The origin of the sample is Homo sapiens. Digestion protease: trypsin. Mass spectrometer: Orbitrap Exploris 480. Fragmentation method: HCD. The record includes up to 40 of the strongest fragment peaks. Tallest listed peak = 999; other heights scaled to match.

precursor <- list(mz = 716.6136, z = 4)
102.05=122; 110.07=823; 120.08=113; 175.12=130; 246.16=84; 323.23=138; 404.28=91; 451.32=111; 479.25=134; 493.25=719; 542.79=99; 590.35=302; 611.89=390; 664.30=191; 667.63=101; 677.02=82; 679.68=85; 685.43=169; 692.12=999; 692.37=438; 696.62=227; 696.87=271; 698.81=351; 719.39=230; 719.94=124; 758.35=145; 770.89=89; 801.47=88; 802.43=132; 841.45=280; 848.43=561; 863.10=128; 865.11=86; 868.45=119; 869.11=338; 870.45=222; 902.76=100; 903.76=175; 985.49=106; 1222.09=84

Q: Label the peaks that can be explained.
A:
m/z 451.32: y1 +K(tmtpro)
m/z 611.89: y5^2+
m/z 685.43: y6^2+ +F
m/z 404.28: b1 +(tmtpro)-V
m/z 590.35: b3 +GE
m/z 719.39: b4 +E
m/z 848.43: b5 +E
m/z 985.49: b6 +H
m/z 493.25: b6^2+
m/z 542.79: b7^2+ +V
m/z 664.30: b8^2+ +Y(ph)
m/z 719.94: y7-H3PO4^2+
m/z 841.45: y8-H3PO4^2+
m/z 698.81: b9-H3PO4^2+
m/z 692.12: parent-H3PO4^4+
m/z 102.05: E immonium
m/z 110.07: H immonium
m/z 120.08: F immonium
m/z 692.37: parent-H3PO4^4+ 13C

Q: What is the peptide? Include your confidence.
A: (tmtpro)-VGEEEHVY(ph)S(ph)FPNK(tmtpro)QK(tmtpro) (99%)

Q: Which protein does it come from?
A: Paxillin (PXN, P49023), residues 111 to 125.

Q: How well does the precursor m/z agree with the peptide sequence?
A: The error is +2.7 ppm, given a calculated m/z of 716.6117.